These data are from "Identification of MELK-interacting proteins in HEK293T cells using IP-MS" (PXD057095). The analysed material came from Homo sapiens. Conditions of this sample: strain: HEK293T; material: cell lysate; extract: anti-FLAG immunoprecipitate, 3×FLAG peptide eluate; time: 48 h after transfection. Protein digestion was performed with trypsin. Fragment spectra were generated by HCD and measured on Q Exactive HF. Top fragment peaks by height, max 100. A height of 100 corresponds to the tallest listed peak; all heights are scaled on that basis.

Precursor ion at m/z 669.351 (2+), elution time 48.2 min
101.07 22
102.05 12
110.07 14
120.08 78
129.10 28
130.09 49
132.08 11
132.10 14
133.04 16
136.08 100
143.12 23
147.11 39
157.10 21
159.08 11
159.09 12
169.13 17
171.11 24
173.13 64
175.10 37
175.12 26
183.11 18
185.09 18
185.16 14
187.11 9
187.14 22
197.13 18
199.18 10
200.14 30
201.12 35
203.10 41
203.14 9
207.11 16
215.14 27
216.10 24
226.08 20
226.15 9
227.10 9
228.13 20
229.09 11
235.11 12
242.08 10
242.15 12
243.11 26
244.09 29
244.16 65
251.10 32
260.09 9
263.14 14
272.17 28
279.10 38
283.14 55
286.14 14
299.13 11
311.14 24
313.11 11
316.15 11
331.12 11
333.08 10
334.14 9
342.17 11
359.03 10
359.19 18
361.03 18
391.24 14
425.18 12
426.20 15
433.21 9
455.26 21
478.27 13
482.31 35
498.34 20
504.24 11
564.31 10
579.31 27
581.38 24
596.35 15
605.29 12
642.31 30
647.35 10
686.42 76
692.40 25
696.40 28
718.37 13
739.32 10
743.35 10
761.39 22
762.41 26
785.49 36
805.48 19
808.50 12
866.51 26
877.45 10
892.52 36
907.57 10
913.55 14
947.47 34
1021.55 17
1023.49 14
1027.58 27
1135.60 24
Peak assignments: 147.11 -> y1 +K; 244.16 -> y2 +P; 391.24 -> y3 +F; 478.27 -> y4 +S; 579.31 -> y5 +T; 692.40 -> y6 +L; 805.48 -> y7 +L; 892.52 -> y8 +S; 1021.55 -> y9 +E; 1135.60 -> y10 +N; 203.10 -> b2 +TT; 947.47 -> b9; 129.10 -> y1-H2O; 130.09 -> y1-NH3; 226.15 -> y2-H2O; 185.09 -> b2-H2O; 299.13 -> b3-H2O; 313.11 -> int. NES-H2O; 331.12 -> int. NES; 433.21 -> int. TSFP; 102.05 -> imm E; 120.08 -> imm F
Proposed peptides:
- TTNESLLTSFPK | secure, 99%
Theoretical neutral mass: 1336.6874 Da
Backbone bonds with an ion: 10 of 11
Organism: Homo sapiens
Stretches of unproven order: none